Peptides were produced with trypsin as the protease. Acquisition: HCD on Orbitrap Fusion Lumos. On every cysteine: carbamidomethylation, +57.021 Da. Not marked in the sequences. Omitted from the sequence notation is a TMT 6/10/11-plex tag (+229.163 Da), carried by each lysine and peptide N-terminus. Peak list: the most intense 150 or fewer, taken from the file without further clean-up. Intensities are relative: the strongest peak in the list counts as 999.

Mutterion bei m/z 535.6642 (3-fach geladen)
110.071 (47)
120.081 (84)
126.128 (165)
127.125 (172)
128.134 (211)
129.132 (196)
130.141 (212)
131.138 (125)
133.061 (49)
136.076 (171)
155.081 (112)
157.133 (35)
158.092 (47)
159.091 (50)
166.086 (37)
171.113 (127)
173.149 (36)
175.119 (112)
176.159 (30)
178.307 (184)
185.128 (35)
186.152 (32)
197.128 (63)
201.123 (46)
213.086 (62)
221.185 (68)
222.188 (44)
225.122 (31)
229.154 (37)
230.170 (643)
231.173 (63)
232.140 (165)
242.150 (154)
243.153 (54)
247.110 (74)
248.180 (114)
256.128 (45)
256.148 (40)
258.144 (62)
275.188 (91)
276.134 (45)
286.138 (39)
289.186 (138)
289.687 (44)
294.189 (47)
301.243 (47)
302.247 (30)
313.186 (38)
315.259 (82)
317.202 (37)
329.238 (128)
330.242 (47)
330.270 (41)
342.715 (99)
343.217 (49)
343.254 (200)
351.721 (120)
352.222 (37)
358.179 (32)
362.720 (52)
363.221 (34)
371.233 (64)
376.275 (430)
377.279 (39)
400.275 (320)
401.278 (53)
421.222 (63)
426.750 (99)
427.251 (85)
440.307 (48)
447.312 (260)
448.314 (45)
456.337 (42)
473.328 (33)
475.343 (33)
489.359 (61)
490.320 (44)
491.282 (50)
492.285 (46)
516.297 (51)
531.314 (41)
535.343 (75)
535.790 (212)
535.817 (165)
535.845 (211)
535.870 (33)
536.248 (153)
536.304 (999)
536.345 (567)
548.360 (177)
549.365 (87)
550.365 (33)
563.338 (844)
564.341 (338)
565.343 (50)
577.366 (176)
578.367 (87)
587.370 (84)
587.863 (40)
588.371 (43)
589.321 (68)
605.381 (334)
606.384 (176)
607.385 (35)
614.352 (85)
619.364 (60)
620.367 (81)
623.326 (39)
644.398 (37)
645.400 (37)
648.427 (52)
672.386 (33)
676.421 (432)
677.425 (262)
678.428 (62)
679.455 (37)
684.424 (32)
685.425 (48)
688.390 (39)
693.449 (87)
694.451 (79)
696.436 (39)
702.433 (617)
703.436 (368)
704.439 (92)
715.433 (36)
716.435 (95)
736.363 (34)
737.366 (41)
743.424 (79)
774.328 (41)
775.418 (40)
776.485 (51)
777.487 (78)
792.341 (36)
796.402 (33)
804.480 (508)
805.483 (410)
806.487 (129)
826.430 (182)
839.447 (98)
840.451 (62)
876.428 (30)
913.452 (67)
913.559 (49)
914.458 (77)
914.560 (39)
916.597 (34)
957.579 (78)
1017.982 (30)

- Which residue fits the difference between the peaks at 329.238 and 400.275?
  The two peaks differ by 71.037; this matches alanine (A), residue mass 71.037.

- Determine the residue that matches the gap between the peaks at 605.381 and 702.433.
  The two peaks differ by 97.052; this matches proline (P), residue mass 97.053.

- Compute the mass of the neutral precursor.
  The value is 1603.971 Da, the product of (m/z − 1.00728) and 3.

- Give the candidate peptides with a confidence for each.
  1) VAYLQVPGTAK - firm, 99%

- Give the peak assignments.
  y1 +K	376.28
y2 +A	447.31
y3 +T	548.36
y4 +G	605.38
y5 +P	702.43
y5^2+	351.72
b1 +V	329.24
b2 +A	400.28
b3 +Y	563.34
b4 +L	676.42
b5 +Q	804.48
y4-H2O	587.37
y4-H2O^2+	294.19
y5-H2O	684.42
y5-H2O^2+	342.72
a1	301.24
a4	648.43
a5	776.49
int. PG	155.08
int. VP	197.13
int. LQ	242.15
int. PGT	256.13
Imm-Y	136.08
intact tag	230.17
reporter ion	126.13
reporter ion	127.13
reporter ion	128.13
reporter ion	129.13
reporter ion	130.14
reporter ion	131.14
intact tag iso1	231.17
int. LQ iso1	243.15
b1 iso1	330.24
y5-H2O^2+ iso1	343.22
y5^2+ iso1	352.22
y1 iso1	377.28
b2 iso1	401.28
y2 iso1	448.31
y3 iso1	549.37
y3 iso2	550.37
b3 iso1	564.34
b3 iso2	565.34
y4-H2O iso1	588.37
y4 iso1	606.38
y4 iso2	607.39
b4 iso1	677.43
b4 iso2	678.43
y5 iso1	703.44
y5 iso2	704.44
b5 iso1	805.48
b5 iso2	806.49

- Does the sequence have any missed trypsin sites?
  None.

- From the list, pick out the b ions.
  b1, b2, b3, b4 and b5.